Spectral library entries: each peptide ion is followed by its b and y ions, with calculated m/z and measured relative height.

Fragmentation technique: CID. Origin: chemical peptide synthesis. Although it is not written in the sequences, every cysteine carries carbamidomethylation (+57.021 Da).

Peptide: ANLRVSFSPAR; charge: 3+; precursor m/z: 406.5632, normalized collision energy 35
Mz=172.11 intensity=12 ion=y3^2+
Mz=175.12 intensity=2 ion=y1
Mz=186.09 intensity=16 ion=b2
Mz=215.62 intensity=16 ion=y4^2+
Mz=228.14 intensity=2 ion=b4^2+
Mz=246.16 intensity=5 ion=y2
Mz=277.67 intensity=6 ion=b5^2+
Mz=289.16 intensity=16 ion=y5^2+
Mz=299.17 intensity=8 ion=b3
Mz=321.19 intensity=16 ion=b6^2+
Mz=332.67 intensity=5 ion=y6^2+
Mz=343.21 intensity=75 ion=y3
Mz=382.21 intensity=4 ion=y7^2+
Mz=394.72 intensity=100 ion=b7^2+
Mz=430.24 intensity=66 ion=y4
Mz=438.24 intensity=29 ion=b8^2+
Mz=455.27 intensity=4 ion=b4
Mz=460.26 intensity=25 ion=y8^2+
Mz=516.80 intensity=69 ion=y9^2+
Mz=522.29 intensity=3 ion=b10^2+
Mz=554.34 intensity=7 ion=b5
Mz=573.82 intensity=16 ion=y10^2+
Mz=577.31 intensity=20 ion=y5
Mz=641.37 intensity=8 ion=b6
Mz=664.34 intensity=4 ion=y6
Mz=788.44 intensity=6 ion=b7
Mz=875.47 intensity=2 ion=b8

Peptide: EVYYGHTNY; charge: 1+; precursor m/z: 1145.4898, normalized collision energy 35
Mz=534.23 intensity=29 ion=y4
Mz=555.24 intensity=4 ion=b4
Mz=591.25 intensity=42 ion=y5
Mz=612.27 intensity=3 ion=b5
Mz=749.33 intensity=79 ion=b6
Mz=754.32 intensity=72 ion=y6
Mz=850.37 intensity=100 ion=b7
Mz=917.38 intensity=77 ion=y7
Mz=964.42 intensity=59 ion=b8
Mz=1016.45 intensity=9 ion=y8

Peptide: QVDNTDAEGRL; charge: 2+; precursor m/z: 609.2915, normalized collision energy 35
Mz=228.13 intensity=12 ion=b2
Mz=288.20 intensity=6 ion=y2
Mz=343.16 intensity=6 ion=b3
Mz=345.22 intensity=100 ion=y3
Mz=438.21 intensity=6 ion=y8^2+
Mz=457.20 intensity=12 ion=b4
Mz=474.27 intensity=62 ion=y4
Mz=495.73 intensity=25 ion=y9^2+
Mz=543.74 intensity=50 ion=b10^2+
Mz=545.30 intensity=75 ion=y5
Mz=558.25 intensity=6 ion=b5
Mz=660.33 intensity=62 ion=y6
Mz=673.28 intensity=12 ion=b6
Mz=761.38 intensity=62 ion=y7
Mz=873.36 intensity=12 ion=b8
Mz=875.42 intensity=12 ion=y8
Mz=990.45 intensity=88 ion=y9

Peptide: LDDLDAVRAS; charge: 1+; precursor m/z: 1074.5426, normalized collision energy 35
Mz=503.29 intensity=44 ion=y5
Mz=618.32 intensity=3 ion=y6
Mz=643.29 intensity=2 ion=b6
Mz=731.40 intensity=60 ion=y7
Mz=742.36 intensity=2 ion=b7
Mz=846.43 intensity=100 ion=y8
Mz=898.46 intensity=16 ion=b8
Mz=961.46 intensity=1 ion=y9
Mz=969.50 intensity=20 ion=b9

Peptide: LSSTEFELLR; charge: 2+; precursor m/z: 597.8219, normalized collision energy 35
Mz=175.12 intensity=5 ion=y1
Mz=201.12 intensity=14 ion=b2
Mz=288.16 intensity=18 ion=b3
Mz=389.20 intensity=3 ion=b4
Mz=401.29 intensity=26 ion=y3
Mz=403.72 intensity=3 ion=y6^2+
Mz=454.25 intensity=3 ion=y7^2+
Mz=497.76 intensity=25 ion=y8^2+
Mz=518.25 intensity=18 ion=b5
Mz=530.33 intensity=34 ion=y4
Mz=541.28 intensity=12 ion=y9^2+
Mz=665.31 intensity=8 ion=b6
Mz=677.40 intensity=100 ion=y5
Mz=794.36 intensity=8 ion=b7
Mz=806.44 intensity=42 ion=y6
Mz=907.44 intensity=37 ion=b8
Mz=994.52 intensity=85 ion=y8
Mz=1020.52 intensity=11 ion=b9
Mz=1081.55 intensity=17 ion=y9